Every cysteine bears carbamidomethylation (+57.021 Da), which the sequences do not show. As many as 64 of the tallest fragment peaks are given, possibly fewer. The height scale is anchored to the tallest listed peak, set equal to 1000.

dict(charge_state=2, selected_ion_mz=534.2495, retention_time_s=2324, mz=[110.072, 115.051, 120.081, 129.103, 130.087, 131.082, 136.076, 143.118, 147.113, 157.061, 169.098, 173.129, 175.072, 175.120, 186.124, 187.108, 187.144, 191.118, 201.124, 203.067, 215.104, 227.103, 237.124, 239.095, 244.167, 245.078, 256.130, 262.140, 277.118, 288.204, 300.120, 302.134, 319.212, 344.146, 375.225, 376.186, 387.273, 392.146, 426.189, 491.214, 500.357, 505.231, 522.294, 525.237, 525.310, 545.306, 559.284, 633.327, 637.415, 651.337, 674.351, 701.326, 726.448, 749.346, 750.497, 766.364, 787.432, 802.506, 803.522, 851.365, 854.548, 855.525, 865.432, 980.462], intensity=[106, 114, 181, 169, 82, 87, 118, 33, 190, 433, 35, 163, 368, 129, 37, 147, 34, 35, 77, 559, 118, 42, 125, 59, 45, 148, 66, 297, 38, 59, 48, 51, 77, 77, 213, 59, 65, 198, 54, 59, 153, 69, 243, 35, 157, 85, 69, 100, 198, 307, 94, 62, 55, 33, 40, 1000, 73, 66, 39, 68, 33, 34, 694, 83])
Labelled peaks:
- y1 +K, 147.113
- y2 +D, 262.140
- y3 +L, 375.225
- y4 +F, 522.294
- y5 +E, 651.337
- y6 +D, 766.364
- y7 +V, 865.432
- y8 +D, 980.462
- b2 +SD, 203.067
- b3 +V, 302.134
- y1-H2O, 129.103
- y1-NH3, 130.087
- y5-H2O, 633.327
- a2, 175.072
- int(DV-CO), 187.108
- int(DV), 215.104
- int(DE), 245.078
- int(EF), 277.118
- int(VDE), 344.146
- int(FLD), 376.186
- int(DEF), 392.146
- int(VDEF), 491.214
- int(DEFL), 505.231
- imm(F), 120.081
Putative peptide: SDVDEFLDK
Est. probability: 99%
Competing matches: none in contention
Chemical formula: C46H70N10O19
Monoisotopic mass: 1066.4819 Da
Bond coverage: 8 of 8
From protein: Carbohydrate sulfotransferase 12 (CHST12, Q9NRB3)
Position in protein: 64-72
Residues the ladder does not order: none

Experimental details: Sampled organism(s): Homo sapiens. Fragmentation by HCD.